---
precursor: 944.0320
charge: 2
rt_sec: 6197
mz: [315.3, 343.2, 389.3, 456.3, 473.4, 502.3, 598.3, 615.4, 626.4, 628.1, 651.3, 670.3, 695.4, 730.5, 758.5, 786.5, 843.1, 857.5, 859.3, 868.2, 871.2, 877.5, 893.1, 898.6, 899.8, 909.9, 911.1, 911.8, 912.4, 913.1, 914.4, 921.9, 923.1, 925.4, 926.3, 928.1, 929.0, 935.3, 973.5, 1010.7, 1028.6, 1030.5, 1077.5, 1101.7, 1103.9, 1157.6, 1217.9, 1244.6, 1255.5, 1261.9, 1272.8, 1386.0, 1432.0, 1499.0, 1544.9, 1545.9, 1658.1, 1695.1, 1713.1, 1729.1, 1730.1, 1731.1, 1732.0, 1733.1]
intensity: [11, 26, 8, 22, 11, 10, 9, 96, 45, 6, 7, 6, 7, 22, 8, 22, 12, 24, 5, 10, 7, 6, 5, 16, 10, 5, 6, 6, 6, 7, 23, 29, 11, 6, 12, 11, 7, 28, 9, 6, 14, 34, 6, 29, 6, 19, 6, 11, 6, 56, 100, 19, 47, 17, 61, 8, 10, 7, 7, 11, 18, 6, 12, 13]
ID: [+229.1629]-ILK[+42.0106]C[+57.0215]AGNEDIITLR
Est. probability: 99%
Molecular formula: C79[13C]4H144N21[15N]O25S; Calculated mass: 1886.0498 Da; Precursor error: -0.2 ppm; Intensity explained: 71%; Bonds covered: 12 of 13; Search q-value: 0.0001; Species: Homo sapiens; Neutral mass: 1886.049 Da; Residues whose order the peaks leave open: T12-L13
Peak identities: 1272.8 (b9), 615.4 (y5), 1544.9 (y13), 1261.9 (y11), 1432.0 (y12), 626.4 (b3), 1030.5 (y9), 1101.7 (y10), 935.3 (parent-H2O(2+)), 343.2 (b1), 857.5 (b5), 914.4 (b6), 786.5 (b4), 730.5 (y6), 456.3 (b2), 1157.6 (b8), 1499.0 (b11), 1028.6 (b7), 1244.6 (y11-NH3 or a9), 315.3 (a1), 502.3 (y4), 973.5 (y8), 598.3 (y5-NH3 or a3), 1545.9 (y13 isotope), 758.5 (a4), 389.3 (y3), 1713.1 (b13), 1695.1 (b13-H2O), 1255.5 (b9-NH3), 1010.7 (b7-H2O)

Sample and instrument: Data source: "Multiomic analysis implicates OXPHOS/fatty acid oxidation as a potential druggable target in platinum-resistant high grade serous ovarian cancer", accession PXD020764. The sample was prepared from Homo sapiens. Conditions of this sample: material: cells; health: high grade serous ovarian cancer; extract: acetyl-lysine peptide enrichment (acetylome); multiplexed conditions: cell line pairs (platinum-sensitive and resistant), carboplatin 8 h, 24 h or vehicle, plus bridge channel. Proteins were cut into peptides with trypsin. Mass spectrometer Orbitrap Fusion, fragmentation CID. Fragment masses are of low resolution, good to about 0.5 m/z.